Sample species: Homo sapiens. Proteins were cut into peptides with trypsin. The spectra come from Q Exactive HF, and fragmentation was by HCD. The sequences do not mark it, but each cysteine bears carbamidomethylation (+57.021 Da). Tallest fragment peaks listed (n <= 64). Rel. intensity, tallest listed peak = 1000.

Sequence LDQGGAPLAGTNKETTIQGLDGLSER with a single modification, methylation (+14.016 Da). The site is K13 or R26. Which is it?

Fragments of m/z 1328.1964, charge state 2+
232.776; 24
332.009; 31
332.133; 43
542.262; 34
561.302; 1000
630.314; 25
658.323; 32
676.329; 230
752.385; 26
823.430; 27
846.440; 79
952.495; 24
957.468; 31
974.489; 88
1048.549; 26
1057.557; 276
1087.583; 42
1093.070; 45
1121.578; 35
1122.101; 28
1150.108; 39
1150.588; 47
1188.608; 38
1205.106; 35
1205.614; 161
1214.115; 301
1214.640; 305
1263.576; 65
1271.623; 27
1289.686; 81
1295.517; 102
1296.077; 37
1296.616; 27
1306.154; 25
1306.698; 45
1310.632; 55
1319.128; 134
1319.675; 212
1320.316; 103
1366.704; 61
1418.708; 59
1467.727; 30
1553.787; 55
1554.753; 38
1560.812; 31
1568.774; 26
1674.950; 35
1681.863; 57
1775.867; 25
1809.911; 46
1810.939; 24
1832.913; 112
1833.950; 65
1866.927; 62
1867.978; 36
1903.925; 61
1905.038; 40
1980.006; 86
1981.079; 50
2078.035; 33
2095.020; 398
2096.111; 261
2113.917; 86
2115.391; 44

With the modification at K13, the peptide reads LDQGGAPLAGTNK(me)ETTIQGLDGLSER. A fit to y5 at 561.302, y6 at 676.329 and b21 at 2095.020 is obtained with K13 and not with R26.

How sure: strong, 90%
Assigned peaks: {"561.302": "y5", "676.329": "y6 +D", "846.440": "y8 +GL", "974.489": "y9 +Q", "1087.583": "y10 +I", "1188.608": "y11 +T", "1289.686": "y12 +T", "1418.708": "y13 +E", "1560.812": "y14 +K(me)", "1775.867": "y16 +TN", "1832.913": "y17 +G", "1903.925": "y18 +A", "952.495": "y18^2", "1057.557": "y20^2 +PL", "1093.070": "y21^2 +A", "1121.578": "y22^2 +G", "1150.108": "y23^2 +G", "1214.115": "y24^2 +Q", "1271.623": "y25^2 +D", "542.262": "b6", "752.385": "b8 +PL", "823.430": "b9 +A", "1366.704": "b14", "1467.727": "b15 +T", "1568.774": "b16 +T", "1681.863": "b17 +I", "1809.911": "b18 +Q", "1866.927": "b19 +G", "1980.006": "b20 +L", "2095.020": "b21 +D", "658.323": "y6-H2O", "957.468": "y9-NH3", "2096.111": "y20-H2O", "1048.549": "y20-H2O^2", "1205.106": "y24-H2O^2", "1205.614": "y24-NH3^2", "2078.035": "b21-NH3", "1319.675": "precursor-NH3^2"}